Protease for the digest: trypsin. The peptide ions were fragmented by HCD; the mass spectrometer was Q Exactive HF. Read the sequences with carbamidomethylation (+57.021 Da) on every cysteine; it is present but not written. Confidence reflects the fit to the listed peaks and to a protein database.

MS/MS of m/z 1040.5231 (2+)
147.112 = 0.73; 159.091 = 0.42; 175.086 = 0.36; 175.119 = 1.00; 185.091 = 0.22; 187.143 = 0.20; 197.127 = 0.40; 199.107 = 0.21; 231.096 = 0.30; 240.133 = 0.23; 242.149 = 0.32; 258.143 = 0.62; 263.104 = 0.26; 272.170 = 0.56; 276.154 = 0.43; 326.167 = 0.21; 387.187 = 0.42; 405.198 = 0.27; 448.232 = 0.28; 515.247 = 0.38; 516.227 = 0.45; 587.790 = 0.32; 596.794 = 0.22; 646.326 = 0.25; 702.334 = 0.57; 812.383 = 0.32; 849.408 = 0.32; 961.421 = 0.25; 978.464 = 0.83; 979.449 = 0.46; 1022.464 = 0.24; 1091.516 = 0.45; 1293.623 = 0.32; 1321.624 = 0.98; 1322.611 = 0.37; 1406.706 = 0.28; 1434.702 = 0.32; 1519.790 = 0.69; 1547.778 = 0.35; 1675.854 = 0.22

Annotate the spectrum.
147.112 y1
276.154 y2
405.198 y3
702.334 b6
849.408 b7
978.464 b8
1091.516 b9
596.794 b10++
1321.624 b11
1434.702 b12
1547.778 b13
1675.854 b14
258.143 y2-H2O
387.187 y3-H2O
515.247 y4-H2O
516.227 y4-NH3
961.421 b8-NH3
587.790 b10-H2O++
1293.623 a11
1406.706 a12
1519.790 a13
231.096 int. TE
242.149 int. LQ

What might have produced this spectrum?
1. RLSESEFELTELLQEEK [0.99]

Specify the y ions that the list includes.
y1, y2 and y3.